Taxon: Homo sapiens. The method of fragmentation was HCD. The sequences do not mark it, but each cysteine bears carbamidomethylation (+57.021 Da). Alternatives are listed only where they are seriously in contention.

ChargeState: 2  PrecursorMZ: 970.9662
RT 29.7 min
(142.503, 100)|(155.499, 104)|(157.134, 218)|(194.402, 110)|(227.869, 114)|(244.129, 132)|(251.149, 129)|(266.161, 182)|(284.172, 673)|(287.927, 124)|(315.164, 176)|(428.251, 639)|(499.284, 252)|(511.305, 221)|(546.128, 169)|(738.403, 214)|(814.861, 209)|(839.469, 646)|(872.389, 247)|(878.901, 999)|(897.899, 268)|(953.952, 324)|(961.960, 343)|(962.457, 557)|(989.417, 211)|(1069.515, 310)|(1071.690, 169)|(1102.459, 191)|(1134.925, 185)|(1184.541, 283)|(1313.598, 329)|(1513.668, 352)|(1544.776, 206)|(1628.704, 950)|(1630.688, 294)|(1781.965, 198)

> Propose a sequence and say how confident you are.
1. AIKDAEEDDDTGGINLHK - 99%

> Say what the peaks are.
157.134 → a2
244.129 → int KD
251.149 → int LH
266.161 → y2-H2O
284.172 → y2
315.164 → int KDA
428.251 → b4
499.284 → b5
511.305 → y4
814.861 → y15(2+)
839.469 → y8
872.389 → b8
878.901 → y16(2+)
897.899 → b17(2+)
961.960 → parent-H2O(2+)
962.457 → parent-NH3(2+)
1069.515 → y10
1102.459 → b10
1184.541 → y11
1313.598 → y12
1513.668 → y14
1628.704 → y15

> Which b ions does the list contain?
b4, b5, b8, b10 and b17.

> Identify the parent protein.
Probable ATP-dependent RNA helicase DDX10 (DDX10, Q13206), residues 707 to 724.

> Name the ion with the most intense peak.
m/z 878.901 is labelled y16(2+), which refers to the last 16 residues (KDAEEDDDTGGINLHK), charge 2+.

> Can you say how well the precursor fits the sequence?
Expected m/z 970.9634; deviation +2.8 ppm.